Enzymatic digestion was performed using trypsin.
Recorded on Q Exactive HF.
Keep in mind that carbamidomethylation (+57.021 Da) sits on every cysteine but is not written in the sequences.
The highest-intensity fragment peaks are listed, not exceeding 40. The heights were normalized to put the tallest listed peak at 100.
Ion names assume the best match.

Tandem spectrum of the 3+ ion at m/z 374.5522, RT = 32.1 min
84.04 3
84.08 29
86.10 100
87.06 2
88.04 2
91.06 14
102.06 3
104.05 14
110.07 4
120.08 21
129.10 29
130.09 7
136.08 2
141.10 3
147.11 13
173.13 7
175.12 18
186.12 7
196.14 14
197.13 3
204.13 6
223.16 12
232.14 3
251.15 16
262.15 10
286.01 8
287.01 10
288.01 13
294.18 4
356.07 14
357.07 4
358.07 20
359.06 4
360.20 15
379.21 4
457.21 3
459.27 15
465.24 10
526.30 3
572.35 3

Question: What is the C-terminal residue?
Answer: Arginine, i.e. R.

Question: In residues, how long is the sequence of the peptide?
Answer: 10 residues long.

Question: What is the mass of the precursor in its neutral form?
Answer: 1120.635 Da, from (m/z − 1.00728) × 3.

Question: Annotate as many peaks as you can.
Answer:
175.12 y_1 +R
232.14 y_2 +G
360.20 y_3 +Q
459.27 y_4 +V
572.35 y_5 +I
251.15 b_2 +HI
223.16 a_2
84.04 imm Q-NH3
86.10 imm L/I
110.07 imm H

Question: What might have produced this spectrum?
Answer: HIPTTIVQGR, firm, 99%

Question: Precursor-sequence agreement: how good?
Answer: A theoretical m/z of 374.5524 puts the error at -0.5 ppm.

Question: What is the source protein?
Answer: Proline iminopeptidase (DPMN_057837, A0A9D4HFD0), residues 285 to 294.

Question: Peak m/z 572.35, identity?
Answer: The peak at m/z 572.35 is the ion y_5, which here means the last 5 residues (IVQGR), charge 1+.

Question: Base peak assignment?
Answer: At m/z 86.10: imm L/I, corresponding to the immonium ion of leucine or isoleucine.